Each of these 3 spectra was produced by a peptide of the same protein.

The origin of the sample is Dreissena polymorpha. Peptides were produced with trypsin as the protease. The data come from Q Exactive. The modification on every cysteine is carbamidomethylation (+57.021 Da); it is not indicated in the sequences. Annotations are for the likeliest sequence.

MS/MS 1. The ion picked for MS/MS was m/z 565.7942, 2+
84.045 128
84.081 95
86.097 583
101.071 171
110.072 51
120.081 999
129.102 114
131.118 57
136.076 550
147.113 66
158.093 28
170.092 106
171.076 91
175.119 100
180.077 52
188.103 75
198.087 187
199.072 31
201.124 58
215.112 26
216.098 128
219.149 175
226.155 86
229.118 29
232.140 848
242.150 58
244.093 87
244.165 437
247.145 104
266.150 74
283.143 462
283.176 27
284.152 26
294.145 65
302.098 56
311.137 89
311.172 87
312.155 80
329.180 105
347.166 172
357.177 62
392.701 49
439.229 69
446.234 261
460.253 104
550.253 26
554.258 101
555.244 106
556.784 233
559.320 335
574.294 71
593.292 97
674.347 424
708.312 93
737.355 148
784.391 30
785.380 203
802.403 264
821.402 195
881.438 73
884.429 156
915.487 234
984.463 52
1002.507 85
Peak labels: 84.045 Q-NH3 immonium; 86.097 L/I immonium; 101.071 a1; 158.093 y1-NH3; 175.119 y1; 188.103 a2; 198.087 b2-H2O; 199.072 b2-NH3; 201.124 internal-SL; 215.112 y2-NH3; 216.098 b2; 229.118 internal-DI; 232.140 y2; 242.150 internal-LQ; 244.093 internal-QD; 311.172 b3-H2O; 312.155 b3-NH3; 329.180 b3; 347.166 y3; 357.177 internal-LQD; 392.701 y7-H2O++; 439.229 b4-H2O; 446.234 y4; 554.258 b5-H2O; 555.244 b5-NH3; 556.784 prec-H2O++; 559.320 y5; 674.347 y6; 784.391 y7-H2O; 785.380 y7-NH3; 802.403 y7; 881.438 b8-H2O; 915.487 y8; 1002.507 y9
Assignment: QSLQDIVDGR (confident, 99%)
Another precursor seems to contribute: VFFYNPSTR [z=2] - 247.145 b2; 460.253 y4; 574.294 y5; 737.355 y6; 884.429 y7

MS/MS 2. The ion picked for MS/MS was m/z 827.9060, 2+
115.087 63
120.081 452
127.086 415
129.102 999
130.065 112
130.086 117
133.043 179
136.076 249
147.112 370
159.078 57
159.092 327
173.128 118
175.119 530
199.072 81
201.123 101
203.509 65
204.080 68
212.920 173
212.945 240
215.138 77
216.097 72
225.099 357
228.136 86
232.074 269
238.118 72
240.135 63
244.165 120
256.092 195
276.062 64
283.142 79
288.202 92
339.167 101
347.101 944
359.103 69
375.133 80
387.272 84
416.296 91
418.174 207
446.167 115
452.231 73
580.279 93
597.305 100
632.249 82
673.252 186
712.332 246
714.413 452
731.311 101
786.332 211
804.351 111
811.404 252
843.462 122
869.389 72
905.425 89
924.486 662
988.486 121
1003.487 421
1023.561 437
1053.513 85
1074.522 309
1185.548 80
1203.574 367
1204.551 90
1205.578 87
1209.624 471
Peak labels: 129.102 y1-H2O; 130.086 y1-NH3; 133.043 C(cam) immonium; 147.112 y1; 159.092 W immonium; 204.080 a2; 232.074 b2; 347.101 b3; 375.133 internal-CDV; 418.174 a4; 446.167 b4; 452.231 y4-NH3; 580.279 y5-NH3; 597.305 y5; 632.249 b5; 712.332 y6; 731.311 b6; 811.404 y7; 924.486 y8; 1023.561 y9; 1209.624 y10
Assignment: ACDVWVLVDQQGHK (confident, 99%)

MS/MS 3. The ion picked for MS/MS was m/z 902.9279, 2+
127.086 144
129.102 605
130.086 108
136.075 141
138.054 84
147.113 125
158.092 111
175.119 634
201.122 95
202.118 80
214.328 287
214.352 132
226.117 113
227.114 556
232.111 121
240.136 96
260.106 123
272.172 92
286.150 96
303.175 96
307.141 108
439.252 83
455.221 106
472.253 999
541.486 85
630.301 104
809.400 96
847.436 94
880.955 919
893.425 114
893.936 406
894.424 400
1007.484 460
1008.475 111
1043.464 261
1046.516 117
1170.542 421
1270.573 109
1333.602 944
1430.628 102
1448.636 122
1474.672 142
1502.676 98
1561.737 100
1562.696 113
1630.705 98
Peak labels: 136.075 Y immonium; 158.092 y1-NH3; 175.119 y1; 227.114 b2-NH3; 232.111 internal-MQ-CO; 260.106 internal-MQ; 286.150 y2-NH3; 303.175 y2; 455.221 b4-NH3; 472.253 b4; 893.425 y7; 893.936 prec-H2O++; 894.424 prec-NH3++; 1007.484 y9; 1043.464 b9; 1170.542 y10; 1270.573 b11; 1333.602 y11; 1430.628 y12-H2O; 1448.636 y12; 1502.676 b13; 1561.737 y13; 1630.705 b14
Assignment: SRIDYYGGMVQTMQR (confident, 99%)

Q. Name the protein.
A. Counting factor associated protein D (DPMN_137614, A0A9D4JHU1).

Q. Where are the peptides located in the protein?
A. SRIDYYGGMVQTMQR (69-83), QSLQDIVDGR (135-144), ACDVWVLVDQQGHK (145-158).

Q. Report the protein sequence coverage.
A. They cover 7% of the protein, 39 of its 553 residues.